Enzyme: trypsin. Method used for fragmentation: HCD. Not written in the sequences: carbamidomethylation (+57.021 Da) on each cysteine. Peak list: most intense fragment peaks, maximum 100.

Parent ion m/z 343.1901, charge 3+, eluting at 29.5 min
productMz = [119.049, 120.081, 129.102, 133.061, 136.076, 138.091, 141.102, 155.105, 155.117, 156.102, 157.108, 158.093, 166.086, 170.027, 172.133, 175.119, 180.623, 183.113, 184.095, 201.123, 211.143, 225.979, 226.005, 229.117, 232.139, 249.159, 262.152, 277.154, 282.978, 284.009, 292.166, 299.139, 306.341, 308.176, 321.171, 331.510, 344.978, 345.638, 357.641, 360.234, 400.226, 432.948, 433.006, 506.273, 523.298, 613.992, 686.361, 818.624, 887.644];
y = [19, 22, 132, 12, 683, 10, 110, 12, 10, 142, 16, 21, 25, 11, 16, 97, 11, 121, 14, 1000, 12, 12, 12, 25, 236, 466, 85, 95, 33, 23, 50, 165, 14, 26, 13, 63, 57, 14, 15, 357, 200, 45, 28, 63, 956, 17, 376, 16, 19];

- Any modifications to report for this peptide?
  No.

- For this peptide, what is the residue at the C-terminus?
  R, arginine.

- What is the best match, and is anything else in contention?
  DILYYKGR (prob. 0.99)

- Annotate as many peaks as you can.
  Imm-Y 136.076, y1-H2O 157.108, y1-NH3 158.093, y1 175.119, y3^2+ 180.623, a2 201.123, b2 229.117, y2 232.139, internal LY-CO 249.159, y4^2+ 262.152, internal LY 277.154, internal YK 292.166, y3 360.234, y6^2+ 400.226, y4-NH3 506.273, y4 523.298, y5 686.361

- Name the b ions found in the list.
  b2.